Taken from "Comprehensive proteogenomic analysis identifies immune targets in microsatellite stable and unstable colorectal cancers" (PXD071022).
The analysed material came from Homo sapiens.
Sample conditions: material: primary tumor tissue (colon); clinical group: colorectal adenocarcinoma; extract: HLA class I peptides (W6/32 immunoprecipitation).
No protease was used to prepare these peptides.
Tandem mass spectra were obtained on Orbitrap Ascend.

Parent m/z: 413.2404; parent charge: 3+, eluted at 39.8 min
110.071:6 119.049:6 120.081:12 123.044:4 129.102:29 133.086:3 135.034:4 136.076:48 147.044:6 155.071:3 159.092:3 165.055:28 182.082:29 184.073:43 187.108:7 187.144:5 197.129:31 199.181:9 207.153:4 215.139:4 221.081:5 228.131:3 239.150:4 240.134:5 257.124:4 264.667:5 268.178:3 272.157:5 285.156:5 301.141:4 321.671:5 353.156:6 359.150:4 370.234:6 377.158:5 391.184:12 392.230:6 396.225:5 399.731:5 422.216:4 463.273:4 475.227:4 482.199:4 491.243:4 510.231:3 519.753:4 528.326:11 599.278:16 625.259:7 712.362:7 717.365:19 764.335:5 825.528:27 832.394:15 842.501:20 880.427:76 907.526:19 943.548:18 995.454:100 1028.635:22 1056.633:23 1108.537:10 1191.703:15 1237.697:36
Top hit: RKKDWKTLY [firm]
Modifications: none
Precursor error: +1.2 ppm
Share of listed intensity explained: 22%
Bond coverage: 5 of 8
Fragment matches: 182.082 -> y1 | 207.153 -> b3++ | 528.326 -> b4 | 264.667 -> b4++ | 842.501 -> b6 | 943.548 -> b7 | 1056.633 -> b8 | 268.178 -> b2-NH3 | 463.273 -> b7-H2O++ | 1028.635 -> a8 | 136.076 -> Y immonium | 159.092 -> W immonium